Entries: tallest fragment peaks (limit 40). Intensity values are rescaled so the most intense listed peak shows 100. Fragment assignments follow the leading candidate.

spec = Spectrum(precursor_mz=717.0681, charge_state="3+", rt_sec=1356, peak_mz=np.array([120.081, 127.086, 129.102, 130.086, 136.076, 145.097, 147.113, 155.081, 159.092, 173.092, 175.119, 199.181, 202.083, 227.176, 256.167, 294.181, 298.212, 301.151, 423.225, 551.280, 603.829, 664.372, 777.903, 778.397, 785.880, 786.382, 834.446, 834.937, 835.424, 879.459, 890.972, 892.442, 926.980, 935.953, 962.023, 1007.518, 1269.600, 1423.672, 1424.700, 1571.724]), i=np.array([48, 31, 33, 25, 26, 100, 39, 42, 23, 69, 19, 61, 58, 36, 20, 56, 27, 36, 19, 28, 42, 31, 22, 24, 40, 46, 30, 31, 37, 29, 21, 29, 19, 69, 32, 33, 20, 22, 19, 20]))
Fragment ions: y1-H2O (129.102); y1-NH3 (130.086); y3++ (145.097); y1 (147.113); a2 (199.181); b2 (227.176); internal-LAA (256.167); b3 (298.212); y15++ (777.903); y16++ (834.446); y17++ (890.972); y19++ (962.023)
Hits:
1. LLAALLEDEGGNGRPLLQAAK - 0.90
Modified residues: none
Formula: C94H161N27O30
Calculated monoisotopic mass: 2148.1903 Da
Precursor mass error: -3.6 ppm
Intensity explained: 32%
From protein: Talin-1 (Tln1, P26039)

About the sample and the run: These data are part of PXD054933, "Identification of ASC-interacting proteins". The sample under study is from Mus musculus. Experimental condition: material: bone marrow-derived macrophages; genotype: wild type; treatment: LPS plus ATP; dose: LPS 500 ng/mL, ATP 5 mM; extract: anti-ASC immunoprecipitation. Digestion was done with trypsin. The spectra come from Q Exactive HF, and fragmentation was by HCD.